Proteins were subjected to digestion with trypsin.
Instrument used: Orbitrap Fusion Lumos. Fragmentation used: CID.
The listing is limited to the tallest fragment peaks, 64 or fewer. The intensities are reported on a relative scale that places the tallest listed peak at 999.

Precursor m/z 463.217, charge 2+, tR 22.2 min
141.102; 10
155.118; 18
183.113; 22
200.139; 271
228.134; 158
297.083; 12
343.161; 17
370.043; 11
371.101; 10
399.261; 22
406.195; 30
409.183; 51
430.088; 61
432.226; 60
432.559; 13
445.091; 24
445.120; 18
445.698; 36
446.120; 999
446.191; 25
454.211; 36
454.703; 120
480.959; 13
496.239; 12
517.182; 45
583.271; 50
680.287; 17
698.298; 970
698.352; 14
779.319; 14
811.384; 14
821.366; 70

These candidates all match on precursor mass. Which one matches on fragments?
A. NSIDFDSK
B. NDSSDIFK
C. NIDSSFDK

Result: C, NIDSSFDK. Matched b and y ion counts: 4 for A, 3 for B and 8 for C.

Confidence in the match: very strong
Peak identities: a2 = 200.139 | b2 = 228.134 | b3 = 343.161 | y7(2+) = 406.195 | parent-H2O(2+) = 454.211 | parent-NH3(2+) = 454.703 | y4 = 496.239 | y5 = 583.271 | y6-H2O = 680.287 | y6 = 698.298 | b7 = 779.319 | y7 = 811.384